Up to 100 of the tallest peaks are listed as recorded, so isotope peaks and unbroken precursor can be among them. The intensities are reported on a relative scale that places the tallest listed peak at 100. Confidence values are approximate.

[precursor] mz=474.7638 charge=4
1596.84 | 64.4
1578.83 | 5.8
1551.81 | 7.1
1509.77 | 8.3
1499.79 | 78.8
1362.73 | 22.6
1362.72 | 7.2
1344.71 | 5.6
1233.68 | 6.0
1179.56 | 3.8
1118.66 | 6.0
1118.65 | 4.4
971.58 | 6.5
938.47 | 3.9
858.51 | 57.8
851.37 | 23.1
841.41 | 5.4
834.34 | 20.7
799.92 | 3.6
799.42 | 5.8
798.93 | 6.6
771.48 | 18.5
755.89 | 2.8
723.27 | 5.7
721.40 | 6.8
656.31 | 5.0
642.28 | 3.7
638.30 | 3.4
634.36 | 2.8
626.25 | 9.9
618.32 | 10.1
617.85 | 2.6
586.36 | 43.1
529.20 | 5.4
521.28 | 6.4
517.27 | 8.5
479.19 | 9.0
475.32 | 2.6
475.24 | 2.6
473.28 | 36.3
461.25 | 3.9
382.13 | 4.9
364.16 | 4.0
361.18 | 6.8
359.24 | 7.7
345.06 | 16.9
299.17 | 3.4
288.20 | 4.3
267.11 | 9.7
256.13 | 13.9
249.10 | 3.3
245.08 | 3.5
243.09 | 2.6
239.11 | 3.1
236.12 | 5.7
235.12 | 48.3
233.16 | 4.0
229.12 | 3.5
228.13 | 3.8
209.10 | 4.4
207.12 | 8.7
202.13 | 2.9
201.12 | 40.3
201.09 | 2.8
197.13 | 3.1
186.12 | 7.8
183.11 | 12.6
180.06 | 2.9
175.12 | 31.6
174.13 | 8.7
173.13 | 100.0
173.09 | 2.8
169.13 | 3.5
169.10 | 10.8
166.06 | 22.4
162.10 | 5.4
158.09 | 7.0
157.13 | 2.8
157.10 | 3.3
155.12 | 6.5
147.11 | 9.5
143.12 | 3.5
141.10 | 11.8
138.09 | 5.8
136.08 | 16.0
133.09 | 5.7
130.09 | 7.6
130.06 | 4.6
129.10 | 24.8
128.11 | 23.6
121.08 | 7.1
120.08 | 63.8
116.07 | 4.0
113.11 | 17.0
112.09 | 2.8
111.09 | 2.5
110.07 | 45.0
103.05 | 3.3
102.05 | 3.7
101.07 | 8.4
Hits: {"VTVPHEDFISK[Carbamidomethyl]LNAIR": "90%"}
Mods: carbamidomethylation on K11
Chemical formula: C85H138N24O25
Explained intensity: 63%
Backbone bonds with an ion: 12 of 15
Precursor neutral mass: 1895.026 Da
Ion assignments:
  102.05 imm. E
  110.07 imm. H
  112.09 imm. R-NH3
  120.08 imm. F
  121.08 imm. F M+1
  158.09 y1-NH3
  169.13 internal VP-CO
  173.13 a2
  174.13 a2 M+1
  175.12 y1
  183.11 b2-H2O
  197.13 internal VP
  201.12 b2
  202.13 b2 M+1
  207.12 internal PH-CO
  228.13 internal LN
  235.12 internal PH
  236.12 internal PH M+1
  239.11 internal HE-CO
  245.08 internal ED
  249.10 internal HE-H2O
  267.11 internal HE
  288.20 y2
  299.17 internal LNA
  359.24 y3
  364.16 internal PHE
  382.13 internal HED
  479.19 internal PHED
  529.20 internal HEDF
  586.36 y5
  626.25 internal PHEDF
  771.48 y6
  798.93 y13^2
  799.42 y13^2 M+1
  858.51 y7
  1118.66 y9
  1233.68 y10
  1344.71 y11-H2O
  1362.73 y11
  1499.79 y12
  1578.83 y13-H2O
  1596.84 y13

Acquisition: Proteolytic enzyme: trypsin. Spectra were acquired on Q Exactive. The peak lists were processed by MaxQuant, which moves fragments of known charge to their 1+ m/z.